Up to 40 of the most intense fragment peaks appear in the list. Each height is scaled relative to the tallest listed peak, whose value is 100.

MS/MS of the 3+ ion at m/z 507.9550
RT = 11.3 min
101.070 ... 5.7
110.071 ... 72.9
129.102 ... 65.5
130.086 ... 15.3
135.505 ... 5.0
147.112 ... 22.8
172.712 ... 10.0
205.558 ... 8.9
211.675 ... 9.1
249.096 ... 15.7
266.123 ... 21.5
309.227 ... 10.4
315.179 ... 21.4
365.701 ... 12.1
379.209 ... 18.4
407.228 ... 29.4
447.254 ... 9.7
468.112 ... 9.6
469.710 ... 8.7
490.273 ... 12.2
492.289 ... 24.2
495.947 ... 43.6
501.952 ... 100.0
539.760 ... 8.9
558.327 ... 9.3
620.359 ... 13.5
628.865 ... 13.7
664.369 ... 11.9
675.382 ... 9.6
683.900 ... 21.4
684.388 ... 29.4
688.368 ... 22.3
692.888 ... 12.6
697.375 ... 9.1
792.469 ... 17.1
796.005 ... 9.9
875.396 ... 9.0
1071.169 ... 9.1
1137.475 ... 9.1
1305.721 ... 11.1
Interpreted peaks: 147.112 (y1+), 407.228 (y3+), 664.369 (y5+), 792.469 (y6+), 447.254 (y7++), 628.865 (y10++), 692.888 (y11++), 266.123 (b2+), 379.209 (b3+), 492.289 (b4+), 315.179 (b5++), 365.701 (b6++), 558.327 (b9++), 688.368 (b11++), 129.102 (y1-H2O+), 130.086 (y1-NH3+), 620.359 (y10-NH3++), 683.900 (y11-H2O++), 684.388 (y11-NH3++), 249.096 (b2-NH3+), 501.952 (prec-H2O+++), 101.070 (imm Q), 110.071 (imm H)
Top candidate: HQIIHTKEKPYK
Confidence in the match: 0.99
Next best: none in contention
Formula: C70H112N20O18 | Calculated monoisotopic mass: 1520.8463 Da | Error: -2.1 ppm | Intensity explained: 75% | Cleavages seen: 9 of 11 | Precursor neutral mass: 1520.843 Da

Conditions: The sample: run type: standard. The data were collected using HCD fragmentation. These are synthetic peptides, not a digest.